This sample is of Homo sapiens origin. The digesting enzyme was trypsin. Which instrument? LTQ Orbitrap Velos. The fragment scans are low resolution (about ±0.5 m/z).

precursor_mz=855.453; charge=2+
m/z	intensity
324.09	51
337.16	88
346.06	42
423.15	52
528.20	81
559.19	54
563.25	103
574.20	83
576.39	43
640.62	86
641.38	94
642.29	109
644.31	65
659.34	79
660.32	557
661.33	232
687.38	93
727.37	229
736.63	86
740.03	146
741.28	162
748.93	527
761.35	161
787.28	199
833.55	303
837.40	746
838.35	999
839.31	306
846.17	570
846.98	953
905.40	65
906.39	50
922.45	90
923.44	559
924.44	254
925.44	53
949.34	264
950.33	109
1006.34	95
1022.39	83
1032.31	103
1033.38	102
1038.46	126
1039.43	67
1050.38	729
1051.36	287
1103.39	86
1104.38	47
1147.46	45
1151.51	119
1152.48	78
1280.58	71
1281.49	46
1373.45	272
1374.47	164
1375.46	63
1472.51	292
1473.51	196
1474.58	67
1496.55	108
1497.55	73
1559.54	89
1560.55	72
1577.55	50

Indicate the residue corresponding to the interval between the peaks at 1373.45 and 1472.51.
Between the peaks lies a gap of 99.06, matching valine (V), for which the residue mass is 99.07.

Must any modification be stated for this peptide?
Yes, this peptide carries a heavy SILAC label on R8 and a SILAC label on K15.

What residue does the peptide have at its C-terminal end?
K = lysine.

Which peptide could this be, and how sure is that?
NVSEELDR[+6.0201]TPPEVSK[+4.0251] [firm, 99%]

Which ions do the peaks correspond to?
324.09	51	unassigned
337.16	88	y3
346.06	42	unassigned
423.15	52	unassigned
528.20	81	unassigned
559.19	54	b5
563.25	103	y5
574.20	83	b10 2+
576.39	43	y10 2+
640.62	86	unassigned
641.38	94	unassigned
642.29	109	y6-H2O
644.31	65	a6
659.34	79	unassigned
660.32	557	y6
661.33	232	y6 13C
687.38	93	b12 2+
727.37	229	unassigned
736.63	86	unassigned
740.03	146	unassigned
741.28	162	unassigned
748.93	527	y13 2+
761.35	161	y7
787.28	199	b7
833.55	303	unassigned
837.40	746	unassigned
838.35	999	unassigned
839.31	306	unassigned
846.17	570	parent-H2O 2+
846.98	953	unassigned
905.40	65	y8-H2O
906.39	50	unassigned
922.45	90	unassigned
923.44	559	y8
924.44	254	y8 13C
925.44	53	unassigned
949.34	264	b8
950.33	109	b8 13C
1006.34	95	unassigned
1022.39	83	a9
1032.31	103	b9-H2O
1033.38	102	unassigned
1038.46	126	y9
1039.43	67	y9 13C
1050.38	729	b9
1051.36	287	b9 13C
1103.39	86	unassigned
1104.38	47	unassigned
1147.46	45	b10
1151.51	119	y10
1152.48	78	y10 13C
1280.58	71	y11
1281.49	46	y11 13C
1373.45	272	b12
1374.47	164	b12 13C
1375.46	63	unassigned
1472.51	292	b13
1473.51	196	b13 13C
1474.58	67	unassigned
1496.55	108	y13
1497.55	73	y13 13C
1559.54	89	b14
1560.55	72	b14 13C
1577.55	50	unassigned

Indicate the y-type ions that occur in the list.
y3, y5, y6, y7, y8, y9, y10, y11 and y13.

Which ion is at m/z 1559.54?
m/z 1559.54 corresponds to b14, i.e. the first 14 residues (NVSEELDRTPPEVS), charge 1+.